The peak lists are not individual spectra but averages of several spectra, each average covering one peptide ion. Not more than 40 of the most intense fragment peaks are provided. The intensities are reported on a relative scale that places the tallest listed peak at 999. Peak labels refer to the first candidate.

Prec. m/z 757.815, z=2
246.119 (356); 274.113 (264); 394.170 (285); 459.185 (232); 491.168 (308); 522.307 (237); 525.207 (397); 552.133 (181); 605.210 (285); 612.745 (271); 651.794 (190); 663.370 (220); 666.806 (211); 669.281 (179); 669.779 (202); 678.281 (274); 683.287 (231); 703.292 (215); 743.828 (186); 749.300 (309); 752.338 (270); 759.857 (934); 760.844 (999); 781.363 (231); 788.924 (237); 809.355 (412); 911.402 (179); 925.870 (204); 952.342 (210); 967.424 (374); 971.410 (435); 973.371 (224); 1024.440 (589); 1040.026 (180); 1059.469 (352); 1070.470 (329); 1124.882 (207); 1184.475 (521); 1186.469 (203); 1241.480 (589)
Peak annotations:
394.170  y3
525.207  y4
752.338  y6
809.355  y7
967.424  y9
1024.440  y10
1184.475  y11
1241.480  y12
274.113  b2
491.168  b4
605.210  b6
612.745  y12-NH3++
669.281  y13-NH3++
973.371  b10-NH3
246.119  a2
749.300  prec-NH3++
669.779  y13-NH3++ isotope
Suggested sequence: C(+57.02)LGC(+57.02)GGTGNIMC(+57.02)SK
Match confidence: 99%
PTMs: carbamidomethylation on C1, carbamidomethylation on C4 and carbamidomethylation on C12; Matched intensity: 46%; Cleavages seen: 9 of 13; Residues the ladder does not order: C1-L2, N9-I10, C12-K14

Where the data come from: Material from Zea mays was analysed. Fragmentation | CID.